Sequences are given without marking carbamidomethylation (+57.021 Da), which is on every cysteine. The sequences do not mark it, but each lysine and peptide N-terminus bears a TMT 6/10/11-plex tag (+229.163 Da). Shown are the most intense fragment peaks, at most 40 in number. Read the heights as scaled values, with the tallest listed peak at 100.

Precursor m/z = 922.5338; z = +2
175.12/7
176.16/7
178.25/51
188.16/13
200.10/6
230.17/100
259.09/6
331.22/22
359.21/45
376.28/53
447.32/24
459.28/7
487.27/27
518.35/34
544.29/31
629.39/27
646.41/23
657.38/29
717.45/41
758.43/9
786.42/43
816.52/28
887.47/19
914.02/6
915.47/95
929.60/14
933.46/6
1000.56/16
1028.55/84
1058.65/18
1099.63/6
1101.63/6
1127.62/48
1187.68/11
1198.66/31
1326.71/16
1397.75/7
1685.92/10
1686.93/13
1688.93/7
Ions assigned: 376.28 (y1+ +K); 447.32 (y2+ +A); 518.35 (y3+ +A); 646.41 (y4+ +Q); 717.45 (y5+ +A); 816.52 (y6+ +V); 929.60 (y7+ +L); 1058.65 (y8+ +E); 1187.68 (y9+ +E); 359.21 (b1+ +E); 487.27 (b2+ +Q); 544.29 (b3+ +G); 657.38 (b4+ +L); 786.42 (b5+ +E); 915.47 (b6+ +E); 1028.55 (b7+ +L); 1127.62 (b8+ +V); 1198.66 (b9+ +A); 1326.71 (b10+ +Q); 1397.75 (b11+ +A); 629.39 (y4-NH3+); 331.22 (a1+); 459.28 (a2+); 758.43 (a5+); 887.47 (a6+); 1000.56 (a7+); 1099.63 (a8+); 914.02 (precursor-NH3++); 200.10 (int. AQ); 259.09 (int. EE); 230.17 (cleaved tag)
First choice: EQGLEELVAQAAK [99%]
Modifications: only the fixed ones; Calculated mass: 1843.0457 Da; Precursor error: +4.0 ppm; Intensity explained: 89%; Cleavages seen: 12 of 12; Precursor neutral mass: 1843.053 Da; Stretches of unproven order: none

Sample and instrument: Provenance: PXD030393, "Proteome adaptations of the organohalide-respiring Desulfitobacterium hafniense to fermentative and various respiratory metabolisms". Species sampled: Desulfitobacterium hafniense DCB-2. Recorded for this sample: strain: DCB-2; material: cells; extract: OFF-Gel peptide fraction; fraction: 01. Protein digestion was performed with trypsin. Peptides were fragmented with HCD and the spectra were recorded on Orbitrap Fusion Lumos.